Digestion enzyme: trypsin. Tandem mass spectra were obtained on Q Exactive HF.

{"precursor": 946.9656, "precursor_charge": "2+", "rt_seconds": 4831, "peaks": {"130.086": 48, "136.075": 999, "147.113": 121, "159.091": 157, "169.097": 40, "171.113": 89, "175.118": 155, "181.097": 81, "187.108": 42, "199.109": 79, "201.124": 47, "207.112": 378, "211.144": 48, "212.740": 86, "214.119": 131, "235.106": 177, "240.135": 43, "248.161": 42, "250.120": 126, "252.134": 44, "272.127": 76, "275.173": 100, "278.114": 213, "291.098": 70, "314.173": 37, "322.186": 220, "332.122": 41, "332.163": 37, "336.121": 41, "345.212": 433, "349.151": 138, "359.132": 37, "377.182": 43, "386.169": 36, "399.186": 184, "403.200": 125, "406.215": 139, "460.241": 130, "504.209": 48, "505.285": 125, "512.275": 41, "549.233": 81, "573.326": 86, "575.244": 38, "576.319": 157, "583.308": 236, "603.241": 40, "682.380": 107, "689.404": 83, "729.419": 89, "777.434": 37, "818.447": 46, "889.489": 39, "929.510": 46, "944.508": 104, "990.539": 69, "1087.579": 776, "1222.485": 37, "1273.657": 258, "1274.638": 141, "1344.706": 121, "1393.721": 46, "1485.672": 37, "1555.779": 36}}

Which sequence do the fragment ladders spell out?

Taking the precursor at m/z 946.9656 with its charge of 2+, we get a neutral mass of 1891.917 Da.

The y series goes from the C-terminus, and its starting value is water plus a proton (19.018):
y1 147.113: +128.095 = K
y(n) 275.173: +128.060 = a gap, perhaps Q, or A + G
y(n) 406.215: +131.042 = M
y(n) 505.285: +99.070 = V
y(n) 576.319: +71.034 = A
y(n) 689.404: +113.085 = L/I
y(n) 818.447: +129.043 = E
y(n) 889.489: +71.042 = A
y(n) 990.539: +101.050 = T
y(n) 1087.579: +97.040 = P
y(n) 1273.657: +186.078 = W
y(n) 1344.706: +71.049 = A
Spacing between the final y ion and MH+: 548.22 = a gap that this step does not resolve

The b-ion series, read from the N-terminus, with a start of 1.007 (one proton):
b(n) 272.127: +271.120 = a gap, perhaps D + R
b(n) 386.169: +114.042 = N
b(n) 549.233: +163.064 = Y

Combined: [gap 271.120]NYAWPTAELAVM[gap 128.060]K. These steps give only the mass of each gap. L stands for leucine or isoleucine, which have the same mass.

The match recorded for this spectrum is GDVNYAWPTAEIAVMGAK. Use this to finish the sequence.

GDV accounts for the 271.120 gap (calc. 271.117).
GA accounts for the 128.060 gap (calc. 128.059).
The peptide's calculated mass is 1891.914 Da.

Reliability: almost certain
Labelled peaks: y1-NH3 = 130.086, Y immonium = 136.075, y1 = 147.113, W immonium = 159.091, internal AV = 171.113, internal PT-H2O = 181.097, internal PT = 199.109, y2-NH3 = 201.124, internal VN = 214.119, internal NY-CO = 250.120, b3 = 272.127, y3 = 275.173, internal NY = 278.114, internal AEI = 314.173, internal NYA = 349.151, internal VNY = 377.182, b4 = 386.169, y4 = 406.215, y5 = 505.285, internal PTAEI = 512.275, b5 = 549.233, y6 = 576.319, internal PTAEIA = 583.308, b6-NH3 = 603.241, y7 = 689.404, y8 = 818.447, y9 = 889.489, y10 = 990.539, y11 = 1087.579, y12 = 1273.657, y13 = 1344.706